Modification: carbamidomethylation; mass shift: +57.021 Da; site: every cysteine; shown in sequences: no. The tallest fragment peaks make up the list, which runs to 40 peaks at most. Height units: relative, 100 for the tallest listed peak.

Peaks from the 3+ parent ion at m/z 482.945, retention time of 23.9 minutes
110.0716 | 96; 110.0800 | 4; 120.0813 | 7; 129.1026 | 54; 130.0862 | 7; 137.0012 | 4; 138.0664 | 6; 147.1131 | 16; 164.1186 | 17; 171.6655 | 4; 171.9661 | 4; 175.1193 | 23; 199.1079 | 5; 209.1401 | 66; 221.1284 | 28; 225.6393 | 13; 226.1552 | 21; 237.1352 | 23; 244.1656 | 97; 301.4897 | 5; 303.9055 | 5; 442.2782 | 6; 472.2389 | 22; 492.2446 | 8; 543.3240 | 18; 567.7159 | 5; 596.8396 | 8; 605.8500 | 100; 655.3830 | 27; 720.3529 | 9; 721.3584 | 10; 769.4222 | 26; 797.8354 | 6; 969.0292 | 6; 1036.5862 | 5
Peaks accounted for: 175.1193 [y1 +R], 543.3240 [y5], 769.4222 [y7 +PE], 605.8500 [y11^2], 655.3830 [y12^2 +V], 237.1352 [b2 +HV], 596.8396 [y11-H2O^2], 209.1401 [a2], 442.2782 [int ATLR], 110.0716 [Imm-H]
Rank 1: HVATLRPEPATVR
Match probability: 0.90
Mods: none
Chemical formula: C63H107N21O18
Calculated monoisotopic mass: 1445.8103 Da
Intensity explained: 51%
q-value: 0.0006
Observed mass: 1445.813 Da
Order not shown by the fragments: A3-R6, P7-E8, P9-V12

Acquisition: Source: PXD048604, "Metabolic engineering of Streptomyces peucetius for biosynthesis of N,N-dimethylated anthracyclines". Sample: Streptomyces peucetius subsp. caesius. For digestion, trypsin was used. These are HCD spectra acquired on Q Exactive HF.